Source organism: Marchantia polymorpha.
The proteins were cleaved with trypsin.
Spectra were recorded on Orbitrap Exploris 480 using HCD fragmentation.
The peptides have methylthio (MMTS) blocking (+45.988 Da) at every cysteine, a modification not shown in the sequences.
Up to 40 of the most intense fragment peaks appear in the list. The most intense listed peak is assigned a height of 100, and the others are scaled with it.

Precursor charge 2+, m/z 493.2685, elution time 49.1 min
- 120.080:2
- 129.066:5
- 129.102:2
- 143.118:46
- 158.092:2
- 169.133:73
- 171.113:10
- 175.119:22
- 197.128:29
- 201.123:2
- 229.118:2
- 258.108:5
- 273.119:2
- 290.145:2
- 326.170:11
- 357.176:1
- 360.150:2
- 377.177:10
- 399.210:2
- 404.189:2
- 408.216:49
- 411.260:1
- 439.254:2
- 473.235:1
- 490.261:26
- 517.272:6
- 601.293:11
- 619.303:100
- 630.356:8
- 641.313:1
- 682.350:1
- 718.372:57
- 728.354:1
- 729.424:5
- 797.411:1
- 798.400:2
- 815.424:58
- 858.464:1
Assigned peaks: 175.119 y1 | 290.145 y2 | 377.177 y3 | 490.261 y4 | 619.303 y5 | 718.372 y6 | 815.424 y7 | 408.216 y7^2 | 171.113 b2 | 158.092 y1-17 | 273.119 y2-17 | 360.150 y3-17 | 473.235 y4-17 | 601.293 y5-18 | 797.411 y7-18 | 798.400 y7-17 | 399.210 y7-18^2 | 143.118 a2 | 169.133 int. VP-28 | 197.128 int. VP | 201.123 int. LS | 229.118 int. VE | 326.170 int. PVE | 439.254 int. PVEL | 641.313 int. PVELSD
Match: AVPVELSDR
ID confidence: 99%
Mods: none
Precursor error: -1.6 ppm
Intensity explained: 93%
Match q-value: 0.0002
Precursor neutral mass: 984.522 Da
Residues whose order the peaks leave open: A1-V2